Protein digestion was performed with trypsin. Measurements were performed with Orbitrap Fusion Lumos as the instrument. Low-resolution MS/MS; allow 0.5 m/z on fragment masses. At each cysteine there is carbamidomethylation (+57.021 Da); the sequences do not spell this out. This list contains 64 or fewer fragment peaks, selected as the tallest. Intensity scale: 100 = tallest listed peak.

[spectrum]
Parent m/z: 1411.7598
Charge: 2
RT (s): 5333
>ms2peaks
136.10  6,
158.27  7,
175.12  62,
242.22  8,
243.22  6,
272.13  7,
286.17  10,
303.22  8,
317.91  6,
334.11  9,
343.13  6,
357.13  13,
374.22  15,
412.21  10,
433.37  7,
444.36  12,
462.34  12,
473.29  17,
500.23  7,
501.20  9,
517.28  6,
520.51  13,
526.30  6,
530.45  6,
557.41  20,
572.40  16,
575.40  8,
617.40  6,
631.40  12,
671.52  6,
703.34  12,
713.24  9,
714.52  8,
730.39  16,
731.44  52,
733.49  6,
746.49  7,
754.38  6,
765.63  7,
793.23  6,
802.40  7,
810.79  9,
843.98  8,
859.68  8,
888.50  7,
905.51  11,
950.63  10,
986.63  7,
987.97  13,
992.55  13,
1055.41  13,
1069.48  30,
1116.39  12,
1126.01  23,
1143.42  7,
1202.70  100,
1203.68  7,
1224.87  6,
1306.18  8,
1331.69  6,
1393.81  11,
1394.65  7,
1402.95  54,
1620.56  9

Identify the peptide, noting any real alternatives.
NPYSIRPWQHVLEPLSGYIVVAQR
Probability correct: 0.99

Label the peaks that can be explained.
y1 175.12
y2 303.22
y3 374.22
y4 473.29
y5 572.40
y8 905.51
y9 992.55
y11 1202.70
y12 1331.69
y21²⁺ 1224.87
y22²⁺ 1306.18
b4 462.34
b5 575.40
b6 731.44
b12²⁺ 746.49
b14²⁺ 859.68
b17²⁺ 987.97
b18²⁺ 1069.48
b19²⁺ 1126.01
y2-NH3 286.17
y8-NH3 888.50
b3-H2O 357.13
b5-H2O 557.41
b6-H2O 713.24
a6 703.34
a8 986.63
precursor-H2O²⁺ 1402.95
immonium Y 136.10
y11 iso1 1203.68

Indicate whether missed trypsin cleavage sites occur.
No, none.

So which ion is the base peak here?
At m/z 1202.70 the ion is y11, which denotes the last 11 residues (PLSGYIVVAQR), charge 1+.

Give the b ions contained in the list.
b4, b5, b6, b12, b14, b17, b18 and b19.

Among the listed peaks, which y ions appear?
y1, y2, y3, y4, y5, y8, y9, y11, y12, y21 and y22.